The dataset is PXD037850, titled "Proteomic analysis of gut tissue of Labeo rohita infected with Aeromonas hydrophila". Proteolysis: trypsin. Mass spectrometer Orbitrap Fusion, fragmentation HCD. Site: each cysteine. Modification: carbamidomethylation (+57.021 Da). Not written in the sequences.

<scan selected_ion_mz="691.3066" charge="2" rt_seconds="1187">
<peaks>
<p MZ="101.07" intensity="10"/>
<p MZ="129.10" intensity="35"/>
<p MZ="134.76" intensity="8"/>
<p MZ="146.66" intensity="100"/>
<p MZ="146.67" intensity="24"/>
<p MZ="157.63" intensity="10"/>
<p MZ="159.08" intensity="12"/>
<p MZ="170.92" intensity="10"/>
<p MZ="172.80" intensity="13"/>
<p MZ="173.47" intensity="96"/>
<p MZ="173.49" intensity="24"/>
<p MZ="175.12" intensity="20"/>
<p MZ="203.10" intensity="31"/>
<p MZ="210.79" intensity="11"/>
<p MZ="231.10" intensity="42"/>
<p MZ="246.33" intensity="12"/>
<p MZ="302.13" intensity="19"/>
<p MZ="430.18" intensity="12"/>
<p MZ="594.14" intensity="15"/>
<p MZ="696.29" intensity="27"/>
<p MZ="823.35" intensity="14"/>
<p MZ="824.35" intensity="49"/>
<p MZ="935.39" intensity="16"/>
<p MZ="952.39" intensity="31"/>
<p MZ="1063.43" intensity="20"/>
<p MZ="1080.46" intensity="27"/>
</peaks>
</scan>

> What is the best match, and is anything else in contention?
{"TEAQQQDYQDR": "90%"}

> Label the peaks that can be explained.
175.12: y1; 696.29: y5; 824.35: y6; 952.39: y7; 1080.46: y8; 231.10: b2; 302.13: b3; 935.39: y7-NH3; 1063.43: y8-NH3; 203.10: a2; 101.07: immonium Q

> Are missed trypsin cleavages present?
None were missed.

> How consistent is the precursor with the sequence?
m/z (calc) = 691.3026; error = +5.8 ppm.

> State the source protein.
Myelin-oligodendrocyte glycoprotein (H4Q32_026490, A0ABQ8MVC3), residues 74 to 84.